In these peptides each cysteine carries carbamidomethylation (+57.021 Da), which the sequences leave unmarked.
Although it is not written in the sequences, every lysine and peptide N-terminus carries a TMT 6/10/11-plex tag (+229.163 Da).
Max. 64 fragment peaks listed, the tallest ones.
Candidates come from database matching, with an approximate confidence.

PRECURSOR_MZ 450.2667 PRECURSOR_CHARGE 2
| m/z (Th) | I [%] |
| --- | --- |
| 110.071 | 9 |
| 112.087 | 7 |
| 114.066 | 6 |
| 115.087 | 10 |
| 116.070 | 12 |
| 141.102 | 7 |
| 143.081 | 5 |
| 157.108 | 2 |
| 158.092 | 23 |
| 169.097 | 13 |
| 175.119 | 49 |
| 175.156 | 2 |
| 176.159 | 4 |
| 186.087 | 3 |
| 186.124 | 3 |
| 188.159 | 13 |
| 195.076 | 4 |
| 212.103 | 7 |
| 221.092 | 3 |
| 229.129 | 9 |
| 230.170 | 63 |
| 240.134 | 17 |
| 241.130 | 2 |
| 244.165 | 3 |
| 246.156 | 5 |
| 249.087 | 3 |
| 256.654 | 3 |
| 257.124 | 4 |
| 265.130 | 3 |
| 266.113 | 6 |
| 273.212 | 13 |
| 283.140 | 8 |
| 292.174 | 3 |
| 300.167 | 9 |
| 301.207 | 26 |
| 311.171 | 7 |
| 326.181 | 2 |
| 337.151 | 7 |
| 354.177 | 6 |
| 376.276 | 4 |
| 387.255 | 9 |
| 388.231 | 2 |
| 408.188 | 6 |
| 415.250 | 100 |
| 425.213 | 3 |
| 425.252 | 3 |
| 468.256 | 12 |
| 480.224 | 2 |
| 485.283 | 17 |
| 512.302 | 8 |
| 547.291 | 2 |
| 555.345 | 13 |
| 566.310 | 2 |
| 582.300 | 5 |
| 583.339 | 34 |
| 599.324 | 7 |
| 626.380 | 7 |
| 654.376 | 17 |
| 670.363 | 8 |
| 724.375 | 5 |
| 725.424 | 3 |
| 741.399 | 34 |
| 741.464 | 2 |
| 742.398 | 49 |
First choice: ANPAAAR, probability 99%
Mods: only the fixed ones; Monoisotopic mass: 898.5188 Da; Explained intensity: 71%; Backbone bonds with an ion: 6 of 6; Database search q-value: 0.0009; Protein: Treacle protein (TCOF1, Q13428); Location: 792-798; Organism: Homo sapiens; Observed mass: 898.519 Da
Fragment assignments: 112.087 = imm(R-NH3), 115.087 = int(AA-CO), 141.102 = int(PA-CO), 143.081 = int(AA), 157.108 = y(1)-H2O+, 158.092 = y(1)-NH3+, 169.097 = int(PA), 175.119 = y(1)+, 212.103 = int(NP), 229.129 = y(2)-NH3+, 230.170 = tag ion, 240.134 = int(PAA), 246.156 = y(2)+, 273.212 = a(1)+, 283.140 = int(NPA), 300.167 = y(6)++, 301.207 = b(1)+, 311.171 = int(PAAA), 354.177 = int(NPAA), 387.255 = a(2)+, 388.231 = y(4)+, 415.250 = b(2)+, 468.256 = y(5)-NH3+, 485.283 = y(5)+, 512.302 = b(3)+, 555.345 = a(4)+, 566.310 = b(4)-NH3+, 582.300 = y(6)-NH3+, 583.339 = b(4)+, 599.324 = y(6)+, 626.380 = a(5)+, 654.376 = b(5)+

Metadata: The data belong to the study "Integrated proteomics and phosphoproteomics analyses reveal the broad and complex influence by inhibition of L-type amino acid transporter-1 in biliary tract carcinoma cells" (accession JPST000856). Taxonomy: Homo sapiens. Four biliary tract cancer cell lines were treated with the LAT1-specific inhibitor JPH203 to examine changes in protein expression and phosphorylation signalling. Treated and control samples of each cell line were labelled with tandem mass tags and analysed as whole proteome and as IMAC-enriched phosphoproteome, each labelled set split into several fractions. Experimental condition: strain: KKU-100; material: biliary tract cancer cells; extract: whole proteome. Digest: trypsin. Instrument: Q Exactive.